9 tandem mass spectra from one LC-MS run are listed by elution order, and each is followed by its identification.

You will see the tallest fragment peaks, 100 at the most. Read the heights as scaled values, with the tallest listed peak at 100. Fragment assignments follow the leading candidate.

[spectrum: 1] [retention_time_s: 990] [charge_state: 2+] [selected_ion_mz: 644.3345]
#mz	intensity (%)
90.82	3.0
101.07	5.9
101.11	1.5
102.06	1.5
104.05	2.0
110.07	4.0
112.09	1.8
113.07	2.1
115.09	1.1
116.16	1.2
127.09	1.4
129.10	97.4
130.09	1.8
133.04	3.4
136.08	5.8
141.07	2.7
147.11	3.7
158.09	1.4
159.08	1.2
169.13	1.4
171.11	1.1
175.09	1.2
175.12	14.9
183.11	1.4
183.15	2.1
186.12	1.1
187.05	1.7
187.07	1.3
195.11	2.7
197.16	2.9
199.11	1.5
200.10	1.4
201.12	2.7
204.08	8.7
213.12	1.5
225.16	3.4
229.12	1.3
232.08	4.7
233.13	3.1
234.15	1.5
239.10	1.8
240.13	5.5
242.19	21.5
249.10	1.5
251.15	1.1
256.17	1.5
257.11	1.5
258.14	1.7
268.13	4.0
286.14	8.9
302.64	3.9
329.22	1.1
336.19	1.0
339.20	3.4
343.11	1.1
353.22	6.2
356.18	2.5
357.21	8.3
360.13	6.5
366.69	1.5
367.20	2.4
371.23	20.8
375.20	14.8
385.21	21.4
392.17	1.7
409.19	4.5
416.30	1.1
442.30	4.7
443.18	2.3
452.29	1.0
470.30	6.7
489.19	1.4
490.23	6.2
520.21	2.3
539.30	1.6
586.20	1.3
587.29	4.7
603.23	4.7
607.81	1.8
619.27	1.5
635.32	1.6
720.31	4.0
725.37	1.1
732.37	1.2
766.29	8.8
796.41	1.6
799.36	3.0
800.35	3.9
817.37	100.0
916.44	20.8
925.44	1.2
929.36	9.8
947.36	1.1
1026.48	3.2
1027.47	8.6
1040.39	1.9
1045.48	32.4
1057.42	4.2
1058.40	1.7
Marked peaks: y1 175.12, y3 375.20, y4 490.23, y5 619.27, y6 720.31, y7 817.37, y7²⁺ 409.19, y8 916.44, y9 1045.48, y10²⁺ 587.29, b2 242.19, b3 371.23, b4 470.30, y1-NH3 158.09, y7-H2O 799.36, y7-NH3 800.35, y9-H2O 1027.47, b2-NH3 225.16, b3-H2O 353.22, b4-H2O 452.29, a4 442.30, prec-NH3²⁺ 635.32, int DA-CO 159.08, int PT-CO 171.11, int DA 187.07, int PT 199.11, int EV-CO 201.12, int EV 229.12, int KE-H2O 240.13, int KE 258.14, int KEV-H2O 339.20, int KEV 357.21, int PTED 443.18, immonium K 101.11, immonium E 102.06, immonium R-NH3 112.09
Putative peptide: LKEVPTEDAER at M+1
Reliability: high, 99%
Monoisotopic mass: 1285.6514 Da
Protein match: Rabb and c (EmuJ_000173300, A0A087W0D6)
Location: 185-195
Protein's organism: Echinococcus multilocularis
Residues whose order the peaks leave open: A9-E10

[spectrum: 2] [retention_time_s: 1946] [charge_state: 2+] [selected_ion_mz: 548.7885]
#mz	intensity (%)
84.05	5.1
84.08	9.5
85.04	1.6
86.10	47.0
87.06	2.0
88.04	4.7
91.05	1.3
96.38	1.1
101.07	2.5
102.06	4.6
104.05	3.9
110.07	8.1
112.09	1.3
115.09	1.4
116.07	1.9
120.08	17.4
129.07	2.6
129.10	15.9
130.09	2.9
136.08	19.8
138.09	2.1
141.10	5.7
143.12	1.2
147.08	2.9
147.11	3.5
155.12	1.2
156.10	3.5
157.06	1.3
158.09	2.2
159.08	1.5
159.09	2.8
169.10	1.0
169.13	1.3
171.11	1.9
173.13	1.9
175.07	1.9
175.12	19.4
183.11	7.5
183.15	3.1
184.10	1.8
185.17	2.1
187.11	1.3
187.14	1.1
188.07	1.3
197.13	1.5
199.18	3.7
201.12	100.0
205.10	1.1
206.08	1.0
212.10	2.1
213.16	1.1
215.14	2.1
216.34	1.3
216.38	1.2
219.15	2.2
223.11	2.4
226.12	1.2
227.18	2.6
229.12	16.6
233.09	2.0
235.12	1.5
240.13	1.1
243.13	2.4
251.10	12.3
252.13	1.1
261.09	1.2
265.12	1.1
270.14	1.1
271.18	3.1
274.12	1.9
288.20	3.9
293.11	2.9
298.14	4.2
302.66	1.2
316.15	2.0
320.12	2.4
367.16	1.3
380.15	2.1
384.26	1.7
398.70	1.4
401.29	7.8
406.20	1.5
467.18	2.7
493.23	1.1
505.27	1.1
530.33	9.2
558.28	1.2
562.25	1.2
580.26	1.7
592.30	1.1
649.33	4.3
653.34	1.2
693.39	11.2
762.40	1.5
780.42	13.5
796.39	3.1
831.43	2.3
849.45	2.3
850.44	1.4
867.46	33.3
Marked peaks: y1 175.12, y2 288.20, y3 401.29, y4 530.33, y5 693.39, y6 780.42, y7 867.46, b2 229.12, b3 316.15, y1-NH3 158.09, y2-NH3 271.18, y3-NH3 384.26, y7-H2O 849.45, y7-NH3 850.44, b3-H2O 298.14, a1 88.04, a2 201.12, int SS-CO 147.08, int SS-H2O 157.06, int SS 175.07, int LI-CO 199.18, int EL-CO 215.14, int SY-CO 223.11, int LI 227.18, int SY-H2O 233.09, int EL 243.13, int SY 251.10, int YE-CO 265.12, int YE 293.11, int SYE 380.15, int YEL 406.20, int SSYE 467.18, int SYEL 493.23, immonium E-H2O 84.05, immonium L/I 86.10, immonium E 102.06, immonium R-NH3 112.09, immonium Y 136.08
Putative peptide: DLSSYELIR at M+1
Reliability: high, 99%
Monoisotopic mass: 1094.5608 Da
Protein match: WD40 repeat and fyve domain containing protein (EmuJ_000727500, A0A068Y5A3)
Location: 190-198
Protein's organism: Echinococcus multilocularis
Residues whose order the peaks leave open: D1-L2

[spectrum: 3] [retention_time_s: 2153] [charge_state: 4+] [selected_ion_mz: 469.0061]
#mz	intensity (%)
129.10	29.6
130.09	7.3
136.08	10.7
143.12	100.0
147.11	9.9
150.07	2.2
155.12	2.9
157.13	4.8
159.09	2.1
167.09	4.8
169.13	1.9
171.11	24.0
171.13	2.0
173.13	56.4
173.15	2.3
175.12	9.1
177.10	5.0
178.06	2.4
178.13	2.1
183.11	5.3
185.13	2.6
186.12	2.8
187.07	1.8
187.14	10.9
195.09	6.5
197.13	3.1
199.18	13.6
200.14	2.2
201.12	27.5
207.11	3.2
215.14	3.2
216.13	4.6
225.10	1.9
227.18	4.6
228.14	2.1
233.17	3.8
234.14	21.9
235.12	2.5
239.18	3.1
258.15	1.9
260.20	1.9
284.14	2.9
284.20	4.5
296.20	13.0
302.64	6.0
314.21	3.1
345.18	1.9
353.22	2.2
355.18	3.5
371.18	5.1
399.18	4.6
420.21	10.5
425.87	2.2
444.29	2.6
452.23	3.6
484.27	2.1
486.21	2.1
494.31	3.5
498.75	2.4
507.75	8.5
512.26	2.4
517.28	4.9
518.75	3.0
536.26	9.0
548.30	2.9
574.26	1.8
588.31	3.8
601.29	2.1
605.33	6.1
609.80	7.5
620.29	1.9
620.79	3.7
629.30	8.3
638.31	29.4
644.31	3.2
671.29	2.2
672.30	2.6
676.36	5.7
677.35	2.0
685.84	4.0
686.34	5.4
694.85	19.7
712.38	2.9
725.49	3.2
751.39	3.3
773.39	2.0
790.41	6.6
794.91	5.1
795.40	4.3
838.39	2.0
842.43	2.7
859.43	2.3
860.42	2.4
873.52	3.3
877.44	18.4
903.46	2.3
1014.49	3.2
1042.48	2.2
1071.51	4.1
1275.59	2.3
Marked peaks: y1 147.11, y2 234.14, y4 420.21, y5 548.30, y6 605.33, y7 676.36, y8 790.41, y9 877.44, y10 1014.49, y10²⁺ 507.75, y11 1071.51, y11²⁺ 536.26, y12²⁺ 609.80, y13²⁺ 638.31, y13³⁺ 425.87, y14²⁺ 694.85, y15²⁺ 751.39, y16²⁺ 794.91, b2 171.11, b3 284.20, y1-H2O 129.10, y1-NH3 130.09, y2-H2O 216.13, y3-H2O 345.18, y8-NH3 773.39, y9-H2O 859.43, y9-NH3 860.42, y10-H2O²⁺ 498.75, y12-NH3²⁺ 601.29, y13-H2O²⁺ 629.30, y14-H2O²⁺ 685.84, b4-H2O 353.22, a2 143.12, int GH-CO 167.09, int LS-CO 173.13, int LS-H2O 183.11, int GK 186.12, int GE 187.07, int GH 195.09, int IL-CO 199.18, int LS 201.12, int HS 225.10, int IL 227.18, int ILS-H2O 296.20, int ILS 314.21, int GFGH 399.18, y14-H2O²⁺ 13C 686.34
Putative peptide: GILSLLGFGHSNAGKGESK at M+1
Reliability: high, 99%
Monoisotopic mass: 1870.9901 Da
Protein match: Adenylate kinase 2 mitochondrial (EmuJ_000421700, A0A068XXP8)
Location: 2-20
Protein's organism: Echinococcus multilocularis
Residues whose order the peaks leave open: G1-I2, G16-E17

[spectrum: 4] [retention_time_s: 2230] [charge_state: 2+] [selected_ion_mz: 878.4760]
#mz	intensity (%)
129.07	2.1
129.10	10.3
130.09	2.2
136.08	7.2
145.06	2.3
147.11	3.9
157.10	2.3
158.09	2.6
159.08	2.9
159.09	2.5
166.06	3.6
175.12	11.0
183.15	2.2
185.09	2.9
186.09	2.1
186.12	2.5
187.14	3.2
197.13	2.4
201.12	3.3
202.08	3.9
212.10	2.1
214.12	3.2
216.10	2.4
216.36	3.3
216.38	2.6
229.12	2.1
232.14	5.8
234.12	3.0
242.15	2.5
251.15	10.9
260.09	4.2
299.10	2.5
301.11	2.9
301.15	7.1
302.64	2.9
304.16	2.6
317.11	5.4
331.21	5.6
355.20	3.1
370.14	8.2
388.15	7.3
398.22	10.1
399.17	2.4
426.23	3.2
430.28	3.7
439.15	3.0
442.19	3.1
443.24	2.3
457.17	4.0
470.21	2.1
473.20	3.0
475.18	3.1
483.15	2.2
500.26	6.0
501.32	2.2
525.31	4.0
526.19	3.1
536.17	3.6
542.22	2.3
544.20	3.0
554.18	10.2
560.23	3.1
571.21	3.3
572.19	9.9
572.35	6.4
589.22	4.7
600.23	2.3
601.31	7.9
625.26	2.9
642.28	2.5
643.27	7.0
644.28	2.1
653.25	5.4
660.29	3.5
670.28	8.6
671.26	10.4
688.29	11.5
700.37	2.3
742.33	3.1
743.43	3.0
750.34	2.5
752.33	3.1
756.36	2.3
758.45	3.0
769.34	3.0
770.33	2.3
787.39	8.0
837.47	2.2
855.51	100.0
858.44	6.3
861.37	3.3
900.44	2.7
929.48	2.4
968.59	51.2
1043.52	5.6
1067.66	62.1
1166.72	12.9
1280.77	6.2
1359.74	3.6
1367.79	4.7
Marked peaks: y1 175.12, y2 232.14, y3 331.21, y4 430.28, y5 501.32, y6 572.35, y8 758.45, y9 855.51, y10 968.59, y11 1067.66, y12 1166.72, y13 1280.77, y14 1367.79, b2 129.07, b3 216.10, b5 388.15, b6 475.18, b7 589.22, b8 688.29, b10 900.44, y1-NH3 158.09, b5-H2O 370.14, b6-H2O 457.17, b7-H2O 571.21, b7-NH3 572.19, b8-H2O 670.28, b8-NH3 671.26, b9-H2O 769.34, b9-NH3 770.33, a8 660.29, int VG-CO 129.10, int GS 145.06, int VG 157.10, int PS 185.09, int NV-CO 186.12, int SN 202.08, int NV 214.12, int VAA 242.15, int SGD 260.09, int DSN-H2O 299.10, int SNV 301.15, int DSN 317.11, int PSVAA 426.23
Putative peptide: AGSGDSNVVLPSVAAVVGR at M+1
Reliability: high, 99%
Monoisotopic mass: 1753.9323 Da
Protein match: Biotin protein ligase (EmuJ_000518400, A0A077RG44)
Location: 429-447
Protein's organism: Echinococcus multilocularis
Residues whose order the peaks leave open: A1-G2, G4-D5, S12-V13

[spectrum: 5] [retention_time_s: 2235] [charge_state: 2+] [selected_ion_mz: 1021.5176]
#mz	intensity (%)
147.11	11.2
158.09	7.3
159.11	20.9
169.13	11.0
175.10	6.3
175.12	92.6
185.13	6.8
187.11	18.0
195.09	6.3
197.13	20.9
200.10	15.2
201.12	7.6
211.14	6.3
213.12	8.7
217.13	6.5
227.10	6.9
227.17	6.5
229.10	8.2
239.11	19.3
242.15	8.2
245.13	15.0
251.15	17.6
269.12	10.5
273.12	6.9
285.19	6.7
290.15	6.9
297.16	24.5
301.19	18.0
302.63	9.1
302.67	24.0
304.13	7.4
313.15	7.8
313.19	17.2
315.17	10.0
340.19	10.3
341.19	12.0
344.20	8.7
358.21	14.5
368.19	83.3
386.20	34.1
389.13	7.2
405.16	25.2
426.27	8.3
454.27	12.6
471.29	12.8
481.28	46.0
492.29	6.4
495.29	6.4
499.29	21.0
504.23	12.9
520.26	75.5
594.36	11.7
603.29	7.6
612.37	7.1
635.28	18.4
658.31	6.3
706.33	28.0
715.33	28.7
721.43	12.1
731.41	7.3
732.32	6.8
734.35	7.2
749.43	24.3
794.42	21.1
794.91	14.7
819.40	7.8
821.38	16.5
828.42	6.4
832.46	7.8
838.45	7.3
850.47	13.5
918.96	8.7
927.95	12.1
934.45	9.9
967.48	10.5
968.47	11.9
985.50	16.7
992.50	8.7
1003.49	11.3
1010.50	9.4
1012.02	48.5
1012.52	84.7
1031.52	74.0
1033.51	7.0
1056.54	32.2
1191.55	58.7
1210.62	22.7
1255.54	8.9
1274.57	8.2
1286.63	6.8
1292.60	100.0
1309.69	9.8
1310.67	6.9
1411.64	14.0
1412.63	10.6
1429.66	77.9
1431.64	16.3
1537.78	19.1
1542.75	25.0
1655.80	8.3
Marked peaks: y1 175.12, y2 290.15, y4 520.26, y5 635.28, y6 734.35, y7 821.38, y8 934.45, y9 1031.52, y10 1191.55, y11 1292.60, y12 1429.66, y12²⁺ 715.33, y13 1542.75, y14 1655.80, y14²⁺ 828.42, y17²⁺ 927.95, b2 187.11, b4 315.17, b5 386.20, b6 499.29, b7 612.37, b8 749.43, b9 850.47, b10 1010.50, y1-NH3 158.09, y2-NH3 273.12, y11-H2O 1274.57, y12-H2O 1411.64, y12-NH3 1412.63, y12-H2O²⁺ 706.33, y14-H2O²⁺ 819.40, y17-H2O²⁺ 918.96, b4-H2O 297.16, b5-H2O 368.19, b6-H2O 481.28, b7-H2O 594.36, b8-H2O 731.41, b9-H2O 832.46, b10-H2O 992.50, a2 159.11, a5 358.21, a6 471.29, a8 721.43, prec-H2O²⁺ 1012.02, int AL 185.13, int AGA 200.10, int LS 201.12, int PL 211.14, int HT 239.11, int GAL 242.15, int LH 251.15, int AGAL 313.19, prec-H2O²⁺ 13C 1012.52
Putative peptide: SVAGALLHTC(cam)PLSVDMVDR at M+1
Reliability: high, 99%
Monoisotopic mass: 2040.0132 Da
Protein match: RhoGAP (EmuJ_001146600, A0A068YNS9)
Location: 361-379
Protein's organism: Echinococcus multilocularis
Residues whose order the peaks leave open: S1-V2, A3-G4, M16-V17

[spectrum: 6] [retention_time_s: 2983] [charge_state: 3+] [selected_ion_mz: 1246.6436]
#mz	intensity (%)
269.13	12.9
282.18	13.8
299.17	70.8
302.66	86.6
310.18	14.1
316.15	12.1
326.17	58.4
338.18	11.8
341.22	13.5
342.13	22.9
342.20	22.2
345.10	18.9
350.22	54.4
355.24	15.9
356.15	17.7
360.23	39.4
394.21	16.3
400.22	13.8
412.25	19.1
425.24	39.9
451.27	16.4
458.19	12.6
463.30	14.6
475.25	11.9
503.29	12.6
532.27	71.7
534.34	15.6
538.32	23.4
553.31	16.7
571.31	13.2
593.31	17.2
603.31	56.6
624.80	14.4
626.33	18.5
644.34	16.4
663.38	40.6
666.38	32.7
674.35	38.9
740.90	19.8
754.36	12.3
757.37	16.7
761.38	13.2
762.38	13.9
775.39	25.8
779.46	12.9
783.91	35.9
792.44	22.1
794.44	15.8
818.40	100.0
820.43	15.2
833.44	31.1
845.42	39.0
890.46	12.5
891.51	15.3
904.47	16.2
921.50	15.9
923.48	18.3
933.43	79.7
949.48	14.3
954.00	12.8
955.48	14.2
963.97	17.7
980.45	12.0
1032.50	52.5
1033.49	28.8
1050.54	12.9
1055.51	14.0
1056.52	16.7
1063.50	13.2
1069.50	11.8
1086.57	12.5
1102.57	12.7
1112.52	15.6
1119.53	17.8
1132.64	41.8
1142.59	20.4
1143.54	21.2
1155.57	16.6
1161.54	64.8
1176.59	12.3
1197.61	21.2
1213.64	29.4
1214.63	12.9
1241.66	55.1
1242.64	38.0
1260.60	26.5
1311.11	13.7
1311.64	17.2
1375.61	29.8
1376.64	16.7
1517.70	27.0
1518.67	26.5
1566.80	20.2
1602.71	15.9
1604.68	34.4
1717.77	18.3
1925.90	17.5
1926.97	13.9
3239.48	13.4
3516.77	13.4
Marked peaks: y3 360.23, y4 475.25, y5 532.27, y6 603.31, y7 674.35, y8 761.38, y9 818.40, y10 933.43, y11 1032.50, y12 1161.54, y13 1260.60, y14 1375.61, y16 1604.68, y17 1717.77, b3 299.17, b4 412.25, b6 644.34, b7 775.39, b10 1142.59, b11 1241.66, b14 1566.80, b14²⁺ 783.91, b15²⁺ 833.44, b17²⁺ 954.00, y12-H2O 1143.54, b6-H2O 626.33, b7-H2O 757.37, int PVE 326.17, int VLQ 341.22, int EVL 342.20, int NDD 345.10, int QIL 355.24, int VPVE 425.24, int LNDD 458.19, int PVEVL 538.32, int PVEVLQ 666.38, y8 13C 762.38
Putative peptide: GQILTMMPNRVPVEVLQILNDDVEVDGSAAGDNVK at M+1
Reliability: fairly high, 90%
Monoisotopic mass: 3735.8812 Da
Protein match: G1 to s phase transition protein (EmuJ_000136000, A0A087VZA5)
Location: 343-377
Protein's organism: Echinococcus multilocularis
Residues whose order the peaks leave open: G1-I3, T5-M6, P8-R10, P12-E14, L16-Q17, N20-D21, N33-K35

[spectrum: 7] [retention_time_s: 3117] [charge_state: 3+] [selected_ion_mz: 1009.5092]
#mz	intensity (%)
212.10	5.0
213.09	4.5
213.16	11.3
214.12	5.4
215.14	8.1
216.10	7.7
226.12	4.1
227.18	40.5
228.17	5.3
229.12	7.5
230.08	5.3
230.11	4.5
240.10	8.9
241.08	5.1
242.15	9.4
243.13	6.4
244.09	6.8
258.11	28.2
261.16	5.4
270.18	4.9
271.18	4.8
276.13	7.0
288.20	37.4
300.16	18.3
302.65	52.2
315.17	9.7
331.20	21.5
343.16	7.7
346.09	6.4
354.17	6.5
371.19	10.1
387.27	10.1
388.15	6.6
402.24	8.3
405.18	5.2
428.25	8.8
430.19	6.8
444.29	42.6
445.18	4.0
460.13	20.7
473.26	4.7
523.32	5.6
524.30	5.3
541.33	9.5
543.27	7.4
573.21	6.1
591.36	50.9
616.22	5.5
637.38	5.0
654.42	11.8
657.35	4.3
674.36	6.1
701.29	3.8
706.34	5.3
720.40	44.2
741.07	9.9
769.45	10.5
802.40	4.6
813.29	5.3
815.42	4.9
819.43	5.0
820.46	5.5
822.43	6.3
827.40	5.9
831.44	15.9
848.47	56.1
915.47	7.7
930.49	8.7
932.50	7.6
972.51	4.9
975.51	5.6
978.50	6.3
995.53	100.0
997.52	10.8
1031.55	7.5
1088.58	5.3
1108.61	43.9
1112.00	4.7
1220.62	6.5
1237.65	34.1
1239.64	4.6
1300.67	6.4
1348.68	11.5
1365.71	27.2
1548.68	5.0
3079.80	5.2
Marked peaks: y2 288.20, y3 387.27, y4 444.29, y5 591.36, y6 720.40, y7 848.47, y8 995.53, y9 1108.61, y10 1237.65, y11 1365.71, b2 227.18, b5 541.33, b6 654.42, b7 769.45, b8 932.50, b10 1088.58, y2-NH3 271.18, y7-NH3 831.44, y8-NH3 978.50, y10-NH3 1220.62, y11-NH3 1348.68, y11-H2O²⁺ 674.36, b5-H2O 523.32, b5-NH3 524.30, b8-NH3 915.47, b9-NH3 972.51, int VL 213.16, int VN 214.12, int EL-CO 215.14, int LD 229.12, int ND 230.08, int QE-CO 230.11, int QE-H2O 240.10, int IQ 242.15, int EL 243.13, int QE 258.11, int LF 261.16, int GVL 270.18, int FQ 276.13, int ISN 315.17, int NLD 343.16, int DDD 346.09, int IQE 371.19, int FQE 405.18, int LISN 428.25, int SNLD 430.19, int NDDD 460.13
Putative peptide: ILISNLDYGVNDDDIQELFQEFGVLR at M+1
Reliability: fairly high, 85%
Other possibilities: ILISNLDYGVN(deam)DDDIQELFQEFGVLR (very low, 15%)
Monoisotopic mass: 3024.5080 Da
Protein match: RNA and export factor binding protein 2 (EmuJ_000091500, A0A087VYG7)
Location: 71-96
Protein's organism: Echinococcus multilocularis
Residues whose order the peaks leave open: I3-N5, G9-V10, N11-I15, L25-R26

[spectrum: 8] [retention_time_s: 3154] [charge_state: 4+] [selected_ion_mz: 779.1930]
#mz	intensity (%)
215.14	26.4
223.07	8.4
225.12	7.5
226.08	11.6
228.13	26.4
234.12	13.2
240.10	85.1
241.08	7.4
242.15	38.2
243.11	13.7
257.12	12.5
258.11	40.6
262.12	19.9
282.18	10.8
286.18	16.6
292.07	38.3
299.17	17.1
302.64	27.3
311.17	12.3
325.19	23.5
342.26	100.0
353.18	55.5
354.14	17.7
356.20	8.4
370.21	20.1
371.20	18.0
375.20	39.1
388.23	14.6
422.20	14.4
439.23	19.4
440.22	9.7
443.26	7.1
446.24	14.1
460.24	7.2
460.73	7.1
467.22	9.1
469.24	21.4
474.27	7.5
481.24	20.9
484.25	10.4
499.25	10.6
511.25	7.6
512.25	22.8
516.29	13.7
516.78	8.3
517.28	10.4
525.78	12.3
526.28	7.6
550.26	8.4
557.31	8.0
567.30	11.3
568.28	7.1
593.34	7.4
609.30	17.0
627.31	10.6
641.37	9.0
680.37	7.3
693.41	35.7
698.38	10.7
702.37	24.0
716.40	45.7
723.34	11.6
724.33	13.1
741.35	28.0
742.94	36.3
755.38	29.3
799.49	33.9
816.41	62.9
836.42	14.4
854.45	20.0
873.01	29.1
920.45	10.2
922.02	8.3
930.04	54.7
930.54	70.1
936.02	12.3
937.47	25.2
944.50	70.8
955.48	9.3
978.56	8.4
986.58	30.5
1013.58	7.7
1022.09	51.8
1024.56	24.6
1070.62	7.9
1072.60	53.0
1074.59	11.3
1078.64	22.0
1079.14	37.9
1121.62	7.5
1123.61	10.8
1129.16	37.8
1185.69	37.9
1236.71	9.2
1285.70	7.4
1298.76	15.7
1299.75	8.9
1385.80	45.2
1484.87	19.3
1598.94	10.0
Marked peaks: y3 388.23, y4 516.29, y5 702.37, y6 816.41, y7 944.50, y8 1072.60, y9 1185.69, y9²⁺ 593.34, y10 1298.76, y11 1385.80, y11²⁺ 693.41, y12 1484.87, y12²⁺ 742.94, y13²⁺ 799.49, y14²⁺ 873.01, y15²⁺ 930.04, y16²⁺ 986.58, y17²⁺ 1022.09, y18²⁺ 1078.64, y19²⁺ 1129.16, b2 258.11, b3 371.20, b4 499.25, b5 627.31, b6 741.35, b7 854.45, b8 955.48, y10-NH3²⁺ 641.37, y17-NH3²⁺ 1013.58, b2-H2O 240.10, b2-NH3 241.08, b3-H2O 353.18, b4-H2O 481.24, b5-H2O 609.30, b6-H2O 723.34, b6-NH3 724.33, b7-H2O 836.42, b8-H2O 937.47, int IT 215.14, int NI 228.13, int NF-CO 234.12, int QL 242.15, int QN 243.11, int QQ 257.12, int NF 262.12, int TLA 286.18, int AIN 299.17, int QNI 356.20, int QLQ 370.21, int INF 375.20, int AINF 446.24, int NFLV 474.27, int LQQN 484.25, y15²⁺ 13C 930.54, y18²⁺ 13C 1079.14
Putative peptide: EQLQQNITLAINFLVSLLKKNWQNVR at M+3
Reliability: high, 99%
Monoisotopic mass: 3109.7400 Da
Protein match: Ribosomal protein (EmuJ_000776500, A0A068Y6N5)
Location: 190-215
Protein's organism: Echinococcus multilocularis
Residues whose order the peaks leave open: E1-Q2, N24-R26

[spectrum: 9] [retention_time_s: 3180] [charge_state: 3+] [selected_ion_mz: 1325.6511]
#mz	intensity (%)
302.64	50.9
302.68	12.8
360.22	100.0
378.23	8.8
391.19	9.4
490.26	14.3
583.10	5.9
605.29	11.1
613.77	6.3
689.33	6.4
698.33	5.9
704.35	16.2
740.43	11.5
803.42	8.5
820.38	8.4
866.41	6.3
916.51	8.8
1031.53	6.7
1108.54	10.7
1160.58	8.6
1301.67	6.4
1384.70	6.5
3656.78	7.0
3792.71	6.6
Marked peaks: y3 391.19, y4 490.26, y5 605.29, y6 704.35, y7 803.42, y8 916.51, y9 1031.53, y10 1160.58, b7 866.41, b9 1108.54, b12²⁺ 698.33, b14²⁺ 820.38, y12-NH3 1384.70, b12-H2O²⁺ 689.33
Putative peptide: HLSEYVHIEAESPFIEFSDLLDQIEDLVVDVSER at M+2
Reliability: fairly high, 85%
Other possibilities: none of these (very low, 15%)
Monoisotopic mass: 3971.9317 Da
Residues whose order the peaks leave open: H1-H7, I8-E9, A10-S12, P13-F14, I15-I24, S32-R34

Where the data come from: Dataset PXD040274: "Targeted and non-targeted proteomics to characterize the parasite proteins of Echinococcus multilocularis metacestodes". Sample: Echinococcus multilocularis. Sample conditions: material: metacestode vesicle tissue; method: nanoLC C18, Q Exactive, data-dependent label-free. The proteins were cleaved with trypsin. MS2 fragmentation method: HCD.